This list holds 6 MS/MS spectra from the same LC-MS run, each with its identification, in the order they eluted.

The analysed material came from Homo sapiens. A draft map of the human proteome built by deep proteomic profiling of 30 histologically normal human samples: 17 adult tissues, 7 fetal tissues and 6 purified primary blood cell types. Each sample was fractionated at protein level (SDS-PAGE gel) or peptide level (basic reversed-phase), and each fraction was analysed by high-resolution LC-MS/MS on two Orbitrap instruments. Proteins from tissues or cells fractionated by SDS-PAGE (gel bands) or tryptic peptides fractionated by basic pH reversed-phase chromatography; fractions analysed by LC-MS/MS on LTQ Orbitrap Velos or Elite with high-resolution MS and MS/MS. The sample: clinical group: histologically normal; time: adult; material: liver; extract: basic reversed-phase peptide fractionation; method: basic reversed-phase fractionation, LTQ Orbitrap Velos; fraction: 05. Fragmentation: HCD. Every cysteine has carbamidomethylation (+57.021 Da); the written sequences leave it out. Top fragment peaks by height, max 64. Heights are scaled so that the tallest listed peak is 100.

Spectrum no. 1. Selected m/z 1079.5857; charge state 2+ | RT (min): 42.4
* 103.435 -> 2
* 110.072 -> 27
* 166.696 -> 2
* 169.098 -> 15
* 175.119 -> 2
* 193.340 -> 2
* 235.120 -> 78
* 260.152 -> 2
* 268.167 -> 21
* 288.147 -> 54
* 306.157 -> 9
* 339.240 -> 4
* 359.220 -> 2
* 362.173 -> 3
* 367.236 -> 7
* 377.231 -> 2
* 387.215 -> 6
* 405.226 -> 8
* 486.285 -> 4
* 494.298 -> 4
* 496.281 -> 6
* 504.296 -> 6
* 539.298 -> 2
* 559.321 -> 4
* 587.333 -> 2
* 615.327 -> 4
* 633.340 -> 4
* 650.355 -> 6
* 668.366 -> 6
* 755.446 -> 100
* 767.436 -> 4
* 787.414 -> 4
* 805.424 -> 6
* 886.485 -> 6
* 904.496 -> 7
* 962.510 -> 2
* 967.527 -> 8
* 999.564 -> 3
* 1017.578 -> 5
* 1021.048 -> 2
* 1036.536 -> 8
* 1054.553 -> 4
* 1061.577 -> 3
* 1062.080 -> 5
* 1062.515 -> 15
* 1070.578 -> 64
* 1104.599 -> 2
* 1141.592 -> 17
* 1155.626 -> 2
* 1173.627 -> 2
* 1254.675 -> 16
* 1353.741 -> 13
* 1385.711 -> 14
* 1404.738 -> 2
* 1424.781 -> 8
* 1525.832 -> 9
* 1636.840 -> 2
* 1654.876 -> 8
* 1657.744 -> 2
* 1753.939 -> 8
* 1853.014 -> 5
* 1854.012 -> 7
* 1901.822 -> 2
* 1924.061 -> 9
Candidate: HPAVVETAVISSPDPVRGEVV
Assignment confidence: very high, 99%
Alternative assignments: none in contention
Formula: C95H156N26O31 | Monoisotopic mass: 2157.1430 Da | Bond coverage: 14 of 20
Fragment ions:
* 103.435 -> 2 (n/a)
* 110.072 -> 27 (imm(H))
* 166.696 -> 2 (n/a)
* 169.098 -> 15 (int. PA)
* 175.119 -> 2 (n/a)
* 193.340 -> 2 (n/a)
* 235.120 -> 78 (b(2))
* 260.152 -> 2 (n/a)
* 268.167 -> 21 (int. PAV)
* 288.147 -> 54 (b(3)-H2O)
* 306.157 -> 9 (b(3))
* 339.240 -> 4 (n/a)
* 359.220 -> 2 (n/a)
* 362.173 -> 3 (n/a)
* 367.236 -> 7 (int. PAVV)
* 377.231 -> 2 (a(4))
* 387.215 -> 6 (b(4)-H2O)
* 405.226 -> 8 (b(4))
* 486.285 -> 4 (b(5)-H2O)
* 494.298 -> 4 (n/a)
* 496.281 -> 6 (int. PAVVE)
* 504.296 -> 6 (b(5))
* 539.298 -> 2 (int. PVRGE)
* 559.321 -> 4 (y(5))
* 587.333 -> 2 (n/a)
* 615.327 -> 4 (b(6)-H2O)
* 633.340 -> 4 (b(6))
* 650.355 -> 6 (n/a)
* 668.366 -> 6 (y(13)-H2O^2)
* 755.446 -> 100 (y(7))
* 767.436 -> 4 (n/a)
* 787.414 -> 4 (b(8)-H2O)
* 805.424 -> 6 (b(8))
* 886.485 -> 6 (b(9)-H2O)
* 904.496 -> 7 (b(9))
* 962.510 -> 2 (n/a)
* 967.527 -> 8 (y(9))
* 999.564 -> 3 (b(10)-H2O)
* 1017.578 -> 5 (b(10))
* 1021.048 -> 2 (b(20)^2)
* 1036.536 -> 8 (y(10)-H2O)
* 1054.553 -> 4 (y(10))
* 1061.577 -> 3 (n/a)
* 1062.080 -> 5 (n/a)
* 1062.515 -> 15 (n/a)
* 1070.578 -> 64 (p-H2O^2)
* 1104.599 -> 2 (b(11))
* 1141.592 -> 17 (y(11))
* 1155.626 -> 2 (n/a)
* 1173.627 -> 2 (b(12)-H2O)
* 1254.675 -> 16 (y(12))
* 1353.741 -> 13 (y(13))
* 1385.711 -> 14 (b(14)-H2O)
* 1404.738 -> 2 (n/a)
* 1424.781 -> 8 (y(14))
* 1525.832 -> 9 (y(15))
* 1636.840 -> 2 (n/a)
* 1654.876 -> 8 (y(16))
* 1657.744 -> 2 (n/a)
* 1753.939 -> 8 (y(17))
* 1853.014 -> 5 (y(18))
* 1854.012 -> 7 (y(18) iso1)
* 1901.822 -> 2 (n/a)
* 1924.061 -> 9 (y(19))

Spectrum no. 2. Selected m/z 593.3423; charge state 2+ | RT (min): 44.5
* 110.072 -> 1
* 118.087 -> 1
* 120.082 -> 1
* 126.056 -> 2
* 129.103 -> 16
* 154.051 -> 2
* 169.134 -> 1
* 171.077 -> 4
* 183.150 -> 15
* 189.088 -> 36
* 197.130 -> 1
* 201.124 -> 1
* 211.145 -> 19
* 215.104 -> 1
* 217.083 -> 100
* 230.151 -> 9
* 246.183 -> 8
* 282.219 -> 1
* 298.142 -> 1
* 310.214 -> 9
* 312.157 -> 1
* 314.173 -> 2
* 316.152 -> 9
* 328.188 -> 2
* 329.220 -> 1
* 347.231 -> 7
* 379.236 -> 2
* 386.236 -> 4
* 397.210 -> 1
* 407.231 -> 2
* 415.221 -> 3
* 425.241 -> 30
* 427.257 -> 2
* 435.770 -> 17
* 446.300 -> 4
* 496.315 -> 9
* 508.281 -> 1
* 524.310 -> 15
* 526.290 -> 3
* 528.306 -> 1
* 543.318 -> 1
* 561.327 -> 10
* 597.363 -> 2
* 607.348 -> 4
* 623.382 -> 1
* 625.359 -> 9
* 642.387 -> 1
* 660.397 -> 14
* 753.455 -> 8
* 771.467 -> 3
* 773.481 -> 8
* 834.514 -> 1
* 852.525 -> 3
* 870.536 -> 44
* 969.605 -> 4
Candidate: SEVPLVDVTKV
Assignment confidence: very high, 99%
Alternative assignments: none in contention
Formula: C53H92N12O18 | Monoisotopic mass: 1184.6653 Da | Bond coverage: 9 of 10 | Species: Homo sapiens
Fragment ions:
* 110.072 -> 1 (n/a)
* 118.087 -> 1 (y(1))
* 120.082 -> 1 (n/a)
* 126.056 -> 2 (n/a)
* 129.103 -> 16 (n/a)
* 154.051 -> 2 (n/a)
* 169.134 -> 1 (int. VP-CO)
* 171.077 -> 4 (n/a)
* 183.150 -> 15 (int. PL-CO)
* 189.088 -> 36 (a(2))
* 197.130 -> 1 (int. VP)
* 201.124 -> 1 (int. VT)
* 211.145 -> 19 (int. PL)
* 215.104 -> 1 (int. VD)
* 217.083 -> 100 (b(2))
* 230.151 -> 9 (int. TK)
* 246.183 -> 8 (y(2))
* 282.219 -> 1 (n/a)
* 298.142 -> 1 (b(3)-H2O)
* 310.214 -> 9 (int. VPL)
* 312.157 -> 1 (n/a)
* 314.173 -> 2 (int. VDV)
* 316.152 -> 9 (b(3))
* 328.188 -> 2 (int. LVD)
* 329.220 -> 1 (y(3)-H2O)
* 347.231 -> 7 (y(3))
* 379.236 -> 2 (n/a)
* 386.236 -> 4 (n/a)
* 397.210 -> 1 (n/a)
* 407.231 -> 2 (n/a)
* 415.221 -> 3 (int. VDVT)
* 425.241 -> 30 (int. PLVD)
* 427.257 -> 2 (y(8)-NH3^2)
* 435.770 -> 17 (y(8)^2)
* 446.300 -> 4 (y(4))
* 496.315 -> 9 (n/a)
* 508.281 -> 1 (b(5)-H2O)
* 524.310 -> 15 (int. PLVDV)
* 526.290 -> 3 (b(5))
* 528.306 -> 1 (n/a)
* 543.318 -> 1 (y(5)-H2O)
* 561.327 -> 10 (y(5))
* 597.363 -> 2 (a(6))
* 607.348 -> 4 (b(6)-H2O)
* 623.382 -> 1 (n/a)
* 625.359 -> 9 (b(6))
* 642.387 -> 1 (y(6)-H2O)
* 660.397 -> 14 (y(6))
* 753.455 -> 8 (n/a)
* 771.467 -> 3 (n/a)
* 773.481 -> 8 (y(7))
* 834.514 -> 1 (n/a)
* 852.525 -> 3 (y(8)-H2O)
* 870.536 -> 44 (y(8))
* 969.605 -> 4 (y(9))

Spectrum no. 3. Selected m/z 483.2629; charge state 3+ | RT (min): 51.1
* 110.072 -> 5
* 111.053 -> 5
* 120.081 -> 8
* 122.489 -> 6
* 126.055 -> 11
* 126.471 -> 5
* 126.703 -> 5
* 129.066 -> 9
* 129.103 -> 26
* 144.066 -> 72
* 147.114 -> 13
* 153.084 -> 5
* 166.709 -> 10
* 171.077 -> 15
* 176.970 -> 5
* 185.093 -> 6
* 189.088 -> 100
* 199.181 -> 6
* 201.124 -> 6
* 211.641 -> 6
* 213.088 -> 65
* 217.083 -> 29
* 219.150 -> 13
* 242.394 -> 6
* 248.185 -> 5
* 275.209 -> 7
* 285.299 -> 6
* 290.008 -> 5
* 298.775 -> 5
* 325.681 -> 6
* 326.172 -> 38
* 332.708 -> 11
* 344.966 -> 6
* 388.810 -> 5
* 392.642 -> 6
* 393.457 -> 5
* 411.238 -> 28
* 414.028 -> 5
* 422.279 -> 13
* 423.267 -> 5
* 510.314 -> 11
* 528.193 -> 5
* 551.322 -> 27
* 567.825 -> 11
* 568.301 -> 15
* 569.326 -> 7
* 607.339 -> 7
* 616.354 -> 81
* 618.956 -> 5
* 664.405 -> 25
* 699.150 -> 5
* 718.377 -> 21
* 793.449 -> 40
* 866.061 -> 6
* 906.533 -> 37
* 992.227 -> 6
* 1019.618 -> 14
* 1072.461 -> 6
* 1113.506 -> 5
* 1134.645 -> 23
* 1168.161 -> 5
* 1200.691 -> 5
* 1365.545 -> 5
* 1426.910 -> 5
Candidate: N(deam)TPDILEIEFKK
Assignment confidence: very high, 99%
Alternative assignments: none in contention
Formula: C66H106N14O22 | Monoisotopic mass: 1446.7606 Da | Bond coverage: 10 of 11 | Species: Homo sapiens
Fragment ions:
* 110.072 -> 5 (n/a)
* 111.053 -> 5 (n/a)
* 120.081 -> 8 (imm(F))
* 122.489 -> 6 (n/a)
* 126.055 -> 11 (n/a)
* 126.471 -> 5 (n/a)
* 126.703 -> 5 (n/a)
* 129.066 -> 9 (n/a)
* 129.103 -> 26 (y(1)-H2O)
* 144.066 -> 72 (n/a)
* 147.114 -> 13 (y(1))
* 153.084 -> 5 (n/a)
* 166.709 -> 10 (n/a)
* 171.077 -> 15 (n/a)
* 176.970 -> 5 (n/a)
* 185.093 -> 6 (int. PD-CO)
* 189.088 -> 100 (a(2))
* 199.181 -> 6 (n/a)
* 201.124 -> 6 (n/a)
* 211.641 -> 6 (y(3)^2)
* 213.088 -> 65 (int. PD)
* 217.083 -> 29 (b(2))
* 219.150 -> 13 (n/a)
* 242.394 -> 6 (n/a)
* 248.185 -> 5 (n/a)
* 275.209 -> 7 (y(2))
* 285.299 -> 6 (n/a)
* 290.008 -> 5 (n/a)
* 298.775 -> 5 (n/a)
* 325.681 -> 6 (n/a)
* 326.172 -> 38 (int. PDI)
* 332.708 -> 11 (y(5)^2)
* 344.966 -> 6 (n/a)
* 388.810 -> 5 (n/a)
* 392.642 -> 6 (n/a)
* 393.457 -> 5 (n/a)
* 411.238 -> 28 (y(10)^3)
* 414.028 -> 5 (n/a)
* 422.279 -> 13 (y(3))
* 423.267 -> 5 (n/a)
* 510.314 -> 11 (y(8)^2)
* 528.193 -> 5 (n/a)
* 551.322 -> 27 (y(4))
* 567.825 -> 11 (y(9)^2)
* 568.301 -> 15 (int. PDILE)
* 569.326 -> 7 (n/a)
* 607.339 -> 7 (n/a)
* 616.354 -> 81 (y(10)^2)
* 618.956 -> 5 (n/a)
* 664.405 -> 25 (y(5))
* 699.150 -> 5 (n/a)
* 718.377 -> 21 (n/a)
* 793.449 -> 40 (y(6))
* 866.061 -> 6 (n/a)
* 906.533 -> 37 (y(7))
* 992.227 -> 6 (n/a)
* 1019.618 -> 14 (y(8))
* 1072.461 -> 6 (n/a)
* 1113.506 -> 5 (n/a)
* 1134.645 -> 23 (y(9))
* 1168.161 -> 5 (n/a)
* 1200.691 -> 5 (n/a)
* 1365.545 -> 5 (n/a)
* 1426.910 -> 5 (n/a)

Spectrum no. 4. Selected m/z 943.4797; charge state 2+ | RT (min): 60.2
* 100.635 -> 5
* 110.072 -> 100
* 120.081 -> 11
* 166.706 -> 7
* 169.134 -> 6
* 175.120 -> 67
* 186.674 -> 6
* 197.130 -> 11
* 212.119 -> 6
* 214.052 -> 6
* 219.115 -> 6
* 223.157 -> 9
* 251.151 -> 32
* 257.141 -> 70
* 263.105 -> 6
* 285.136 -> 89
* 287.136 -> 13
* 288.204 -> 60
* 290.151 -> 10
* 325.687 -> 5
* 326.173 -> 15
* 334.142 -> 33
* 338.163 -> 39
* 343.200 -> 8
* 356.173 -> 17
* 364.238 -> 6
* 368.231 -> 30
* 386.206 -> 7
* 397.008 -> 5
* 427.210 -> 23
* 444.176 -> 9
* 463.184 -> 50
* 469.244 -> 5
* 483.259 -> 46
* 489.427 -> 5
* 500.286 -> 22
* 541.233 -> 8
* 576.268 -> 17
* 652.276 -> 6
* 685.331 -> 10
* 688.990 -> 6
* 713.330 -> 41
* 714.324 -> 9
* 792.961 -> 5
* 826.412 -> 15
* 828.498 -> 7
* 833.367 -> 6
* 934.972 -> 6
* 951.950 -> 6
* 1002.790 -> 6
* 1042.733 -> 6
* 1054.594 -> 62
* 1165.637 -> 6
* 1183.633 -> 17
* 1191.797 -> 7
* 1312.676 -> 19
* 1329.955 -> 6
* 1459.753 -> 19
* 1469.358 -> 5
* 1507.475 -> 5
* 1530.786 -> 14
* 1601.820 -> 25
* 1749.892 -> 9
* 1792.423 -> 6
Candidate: HFAAFEEPELLAQDIR
Assignment confidence: very high, 99%
Alternative assignments: none in contention
Formula: C86H128N22O26 | Monoisotopic mass: 1884.9370 Da | Bond coverage: 9 of 15 | Species: Homo sapiens
Fragment ions:
* 100.635 -> 5 (n/a)
* 110.072 -> 100 (imm(H))
* 120.081 -> 11 (imm(F))
* 166.706 -> 7 (n/a)
* 169.134 -> 6 (n/a)
* 175.120 -> 67 (y(1))
* 186.674 -> 6 (n/a)
* 197.130 -> 11 (n/a)
* 212.119 -> 6 (n/a)
* 214.052 -> 6 (n/a)
* 219.115 -> 6 (int. FA)
* 223.157 -> 9 (n/a)
* 251.151 -> 32 (n/a)
* 257.141 -> 70 (a(2))
* 263.105 -> 6 (n/a)
* 285.136 -> 89 (b(2))
* 287.136 -> 13 (n/a)
* 288.204 -> 60 (y(2))
* 290.151 -> 10 (int. FAA)
* 325.687 -> 5 (n/a)
* 326.173 -> 15 (n/a)
* 334.142 -> 33 (n/a)
* 338.163 -> 39 (b(3)-H2O)
* 343.200 -> 8 (n/a)
* 356.173 -> 17 (b(3))
* 364.238 -> 6 (n/a)
* 368.231 -> 30 (n/a)
* 386.206 -> 7 (y(3)-NH3)
* 397.008 -> 5 (n/a)
* 427.210 -> 23 (b(4))
* 444.176 -> 9 (n/a)
* 463.184 -> 50 (n/a)
* 469.244 -> 5 (n/a)
* 483.259 -> 46 (n/a)
* 489.427 -> 5 (n/a)
* 500.286 -> 22 (n/a)
* 541.233 -> 8 (n/a)
* 576.268 -> 17 (n/a)
* 652.276 -> 6 (n/a)
* 685.331 -> 10 (n/a)
* 688.990 -> 6 (n/a)
* 713.330 -> 41 (n/a)
* 714.324 -> 9 (n/a)
* 792.961 -> 5 (n/a)
* 826.412 -> 15 (n/a)
* 828.498 -> 7 (y(7))
* 833.367 -> 6 (n/a)
* 934.972 -> 6 (p-NH3^2)
* 951.950 -> 6 (n/a)
* 1002.790 -> 6 (n/a)
* 1042.733 -> 6 (n/a)
* 1054.594 -> 62 (y(9))
* 1165.637 -> 6 (y(10)-H2O)
* 1183.633 -> 17 (y(10))
* 1191.797 -> 7 (n/a)
* 1312.676 -> 19 (y(11))
* 1329.955 -> 6 (n/a)
* 1459.753 -> 19 (y(12))
* 1469.358 -> 5 (n/a)
* 1507.475 -> 5 (n/a)
* 1530.786 -> 14 (y(13))
* 1601.820 -> 25 (y(14))
* 1749.892 -> 9 (n/a)
* 1792.423 -> 6 (n/a)

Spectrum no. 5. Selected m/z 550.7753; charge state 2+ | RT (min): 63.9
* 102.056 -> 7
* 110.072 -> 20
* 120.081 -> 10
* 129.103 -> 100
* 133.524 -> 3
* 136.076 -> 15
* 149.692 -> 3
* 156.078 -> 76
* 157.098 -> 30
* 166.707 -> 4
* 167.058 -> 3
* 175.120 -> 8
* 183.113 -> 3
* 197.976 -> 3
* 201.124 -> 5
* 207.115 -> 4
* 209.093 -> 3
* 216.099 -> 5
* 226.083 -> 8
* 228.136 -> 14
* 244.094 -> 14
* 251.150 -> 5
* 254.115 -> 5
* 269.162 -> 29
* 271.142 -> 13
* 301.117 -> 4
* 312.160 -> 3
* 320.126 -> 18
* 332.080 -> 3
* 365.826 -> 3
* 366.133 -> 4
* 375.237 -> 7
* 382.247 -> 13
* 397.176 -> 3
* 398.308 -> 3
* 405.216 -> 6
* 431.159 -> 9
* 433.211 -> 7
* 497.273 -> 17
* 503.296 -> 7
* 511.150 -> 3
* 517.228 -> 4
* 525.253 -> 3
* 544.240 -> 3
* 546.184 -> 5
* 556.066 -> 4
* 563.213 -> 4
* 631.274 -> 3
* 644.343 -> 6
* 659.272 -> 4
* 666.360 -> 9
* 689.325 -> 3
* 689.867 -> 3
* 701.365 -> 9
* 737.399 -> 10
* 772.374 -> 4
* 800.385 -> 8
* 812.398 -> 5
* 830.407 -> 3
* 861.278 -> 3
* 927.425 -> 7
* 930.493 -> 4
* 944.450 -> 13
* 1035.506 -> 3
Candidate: (carb)-INEGFDLLH
Assignment confidence: very high, 99%
Alternative assignments: none in contention
Formula: C49H73N13O16 | Monoisotopic mass: 1099.5298 Da | Bond coverage: 8 of 8
Fragment ions:
* 102.056 -> 7 (imm(E))
* 110.072 -> 20 (imm(H))
* 120.081 -> 10 (imm(F))
* 129.103 -> 100 (a(1))
* 133.524 -> 3 (n/a)
* 136.076 -> 15 (n/a)
* 149.692 -> 3 (n/a)
* 156.078 -> 76 (y(1))
* 157.098 -> 30 (b(1))
* 166.707 -> 4 (n/a)
* 167.058 -> 3 (n/a)
* 175.120 -> 8 (n/a)
* 183.113 -> 3 (n/a)
* 197.976 -> 3 (n/a)
* 201.124 -> 5 (n/a)
* 207.115 -> 4 (n/a)
* 209.093 -> 3 (n/a)
* 216.099 -> 5 (int. NE-CO)
* 226.083 -> 8 (int. NE-H2O)
* 228.136 -> 14 (n/a)
* 244.094 -> 14 (int. NE)
* 251.150 -> 5 (y(2)-H2O)
* 254.115 -> 5 (b(2)-NH3)
* 269.162 -> 29 (y(2))
* 271.142 -> 13 (b(2))
* 301.117 -> 4 (int. NEG)
* 312.160 -> 3 (n/a)
* 320.126 -> 18 (int. GFD)
* 332.080 -> 3 (n/a)
* 365.826 -> 3 (n/a)
* 366.133 -> 4 (n/a)
* 375.237 -> 7 (n/a)
* 382.247 -> 13 (y(3))
* 397.176 -> 3 (n/a)
* 398.308 -> 3 (n/a)
* 405.216 -> 6 (n/a)
* 431.159 -> 9 (n/a)
* 433.211 -> 7 (int. GFDL)
* 497.273 -> 17 (y(4))
* 503.296 -> 7 (n/a)
* 511.150 -> 3 (n/a)
* 517.228 -> 4 (n/a)
* 525.253 -> 3 (n/a)
* 544.240 -> 3 (n/a)
* 546.184 -> 5 (n/a)
* 556.066 -> 4 (n/a)
* 563.213 -> 4 (n/a)
* 631.274 -> 3 (n/a)
* 644.343 -> 6 (y(5))
* 659.272 -> 4 (n/a)
* 666.360 -> 9 (n/a)
* 689.325 -> 3 (n/a)
* 689.867 -> 3 (n/a)
* 701.365 -> 9 (y(6))
* 737.399 -> 10 (n/a)
* 772.374 -> 4 (n/a)
* 800.385 -> 8 (n/a)
* 812.398 -> 5 (y(7)-H2O)
* 830.407 -> 3 (y(7))
* 861.278 -> 3 (n/a)
* 927.425 -> 7 (y(8)-NH3)
* 930.493 -> 4 (n/a)
* 944.450 -> 13 (y(8))
* 1035.506 -> 3 (n/a)

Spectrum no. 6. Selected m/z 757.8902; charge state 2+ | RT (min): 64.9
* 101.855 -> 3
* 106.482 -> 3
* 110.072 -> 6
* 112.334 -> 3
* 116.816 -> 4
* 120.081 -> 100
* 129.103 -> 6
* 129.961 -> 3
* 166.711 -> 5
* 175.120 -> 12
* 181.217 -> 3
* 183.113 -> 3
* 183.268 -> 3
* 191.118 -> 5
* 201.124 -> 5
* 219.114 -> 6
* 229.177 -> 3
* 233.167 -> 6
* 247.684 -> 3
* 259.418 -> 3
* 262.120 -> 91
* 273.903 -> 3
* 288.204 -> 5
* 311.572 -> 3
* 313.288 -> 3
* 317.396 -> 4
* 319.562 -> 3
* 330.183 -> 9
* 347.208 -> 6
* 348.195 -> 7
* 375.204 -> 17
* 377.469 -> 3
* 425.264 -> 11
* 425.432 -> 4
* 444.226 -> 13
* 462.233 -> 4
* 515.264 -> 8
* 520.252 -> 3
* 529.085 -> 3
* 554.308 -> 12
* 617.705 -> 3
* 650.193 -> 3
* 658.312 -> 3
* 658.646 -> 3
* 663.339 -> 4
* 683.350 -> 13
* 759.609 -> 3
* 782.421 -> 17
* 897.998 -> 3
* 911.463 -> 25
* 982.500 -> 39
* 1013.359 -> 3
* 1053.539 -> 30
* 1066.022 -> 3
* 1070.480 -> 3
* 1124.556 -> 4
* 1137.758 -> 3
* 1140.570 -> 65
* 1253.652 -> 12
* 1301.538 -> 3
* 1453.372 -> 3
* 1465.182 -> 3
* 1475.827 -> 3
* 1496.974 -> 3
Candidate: (carb)-AFLSAAEVEEHLR
Assignment confidence: very high, 99%
Alternative assignments: none in contention
Formula: C66H103N19O22 | Monoisotopic mass: 1513.7525 Da | Bond coverage: 11 of 12 | Species: Homo sapiens
Fragment ions:
* 101.855 -> 3 (n/a)
* 106.482 -> 3 (n/a)
* 110.072 -> 6 (imm(H))
* 112.334 -> 3 (n/a)
* 116.816 -> 4 (n/a)
* 120.081 -> 100 (imm(F))
* 129.103 -> 6 (n/a)
* 129.961 -> 3 (n/a)
* 166.711 -> 5 (n/a)
* 175.120 -> 12 (y(1))
* 181.217 -> 3 (n/a)
* 183.113 -> 3 (int. LS-H2O)
* 183.268 -> 3 (n/a)
* 191.118 -> 5 (n/a)
* 201.124 -> 5 (int. LS)
* 219.114 -> 6 (n/a)
* 229.177 -> 3 (n/a)
* 233.167 -> 6 (n/a)
* 247.684 -> 3 (n/a)
* 259.418 -> 3 (n/a)
* 262.120 -> 91 (b(2))
* 273.903 -> 3 (n/a)
* 288.204 -> 5 (y(2))
* 311.572 -> 3 (n/a)
* 313.288 -> 3 (n/a)
* 317.396 -> 4 (n/a)
* 319.562 -> 3 (n/a)
* 330.183 -> 9 (int. FLS-H2O)
* 347.208 -> 6 (a(3))
* 348.195 -> 7 (int. FLS)
* 375.204 -> 17 (b(3))
* 377.469 -> 3 (n/a)
* 425.264 -> 11 (y(3))
* 425.432 -> 4 (n/a)
* 444.226 -> 13 (b(4)-H2O)
* 462.233 -> 4 (b(4))
* 515.264 -> 8 (b(5)-H2O)
* 520.252 -> 3 (n/a)
* 529.085 -> 3 (n/a)
* 554.308 -> 12 (y(4))
* 617.705 -> 3 (n/a)
* 650.193 -> 3 (n/a)
* 658.312 -> 3 (n/a)
* 658.646 -> 3 (n/a)
* 663.339 -> 4 (n/a)
* 683.350 -> 13 (y(5))
* 759.609 -> 3 (n/a)
* 782.421 -> 17 (y(6))
* 897.998 -> 3 (n/a)
* 911.463 -> 25 (y(7))
* 982.500 -> 39 (y(8))
* 1013.359 -> 3 (n/a)
* 1053.539 -> 30 (y(9))
* 1066.022 -> 3 (n/a)
* 1070.480 -> 3 (n/a)
* 1124.556 -> 4 (n/a)
* 1137.758 -> 3 (n/a)
* 1140.570 -> 65 (y(10))
* 1253.652 -> 12 (y(11))
* 1301.538 -> 3 (n/a)
* 1453.372 -> 3 (n/a)
* 1465.182 -> 3 (n/a)
* 1475.827 -> 3 (n/a)
* 1496.974 -> 3 (n/a)